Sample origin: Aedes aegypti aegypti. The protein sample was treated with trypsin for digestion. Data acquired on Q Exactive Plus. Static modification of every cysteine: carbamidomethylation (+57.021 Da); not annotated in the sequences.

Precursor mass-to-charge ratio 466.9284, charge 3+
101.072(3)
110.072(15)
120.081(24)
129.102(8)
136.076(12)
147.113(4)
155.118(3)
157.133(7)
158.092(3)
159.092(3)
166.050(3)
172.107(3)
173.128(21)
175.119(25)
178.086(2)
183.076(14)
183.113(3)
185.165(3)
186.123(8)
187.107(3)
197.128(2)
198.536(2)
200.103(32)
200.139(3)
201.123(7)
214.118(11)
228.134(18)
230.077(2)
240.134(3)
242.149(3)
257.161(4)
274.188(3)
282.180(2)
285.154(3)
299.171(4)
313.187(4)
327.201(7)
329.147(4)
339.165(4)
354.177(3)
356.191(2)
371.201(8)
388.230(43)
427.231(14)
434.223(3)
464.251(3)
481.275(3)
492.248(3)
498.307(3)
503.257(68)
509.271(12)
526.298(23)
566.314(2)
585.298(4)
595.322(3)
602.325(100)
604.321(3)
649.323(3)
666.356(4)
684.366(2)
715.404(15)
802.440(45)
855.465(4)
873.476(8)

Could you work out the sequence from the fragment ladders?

With m/z 466.9284 and charge 3+, the precursor has a neutral mass of 1397.763 Da.

Beginning at water plus a proton (19.018), read the y ions from the C-terminus:
y1 175.119: +156.101 = R
y2 274.188: +99.069 = V
y3 388.230: +114.042 = N
y4 503.257: +115.027 = D
y5 602.325: +99.068 = V
y6 715.404: +113.079 = L/I
y7 802.440: +87.036 = S
y8 873.476: +71.036 = A
Between the last y ion and the whole peptide (MH+): 525.29 = unidentified residues

Reading the b ions from the N-terminus, with a proton (1.007) as the start:
b2 200.103: +199.096 = a gap that may be A + Q (this step gives no order)
b3 313.187: +113.084 = L/I
b4 427.231: +114.044 = N
b5 526.298: +99.067 = V
b7 684.366: +158.068 = a gap that may be A + S, or G + T (this step gives no order)

The steps fix (199.096 Da)LNVASLVDNVR, where a mass stands for residues that they leave open. Any L could be I.

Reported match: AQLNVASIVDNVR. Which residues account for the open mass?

199.096: AQ, 199.096 by calculation
Its calculated mass is 1397.763 Da, and the precursor gives 1397.763.

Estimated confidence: secure
Fragment assignments: Q immonium 101.072 | y1-NH3 158.092 | a2 172.107 | SI-CO internal 173.128 | y1 175.119 | b2-NH3 183.076 | SI-H2O internal 183.113 | NV-CO internal 186.123 | b2 200.103 | LN-CO internal 200.139 | SI internal 201.123 | NV internal 214.118 | LN internal 228.134 | DN internal 230.077 | QL internal 242.149 | y2-NH3 257.161 | y2 274.188 | NVA internal 285.154 | b3 313.187 | LNV internal 327.201 | VDN internal 329.147 | QLN internal 356.191 | y3-NH3 371.201 | y3 388.230 | b4 427.231 | y4 503.257 | b5-NH3 509.271 | b5 526.298 | y5-NH3 585.298 | y5 602.325 | b7-H2O 666.356 | b7 684.366 | y6 715.404 | y7 802.440 | y8-H2O 855.465 | y8 873.476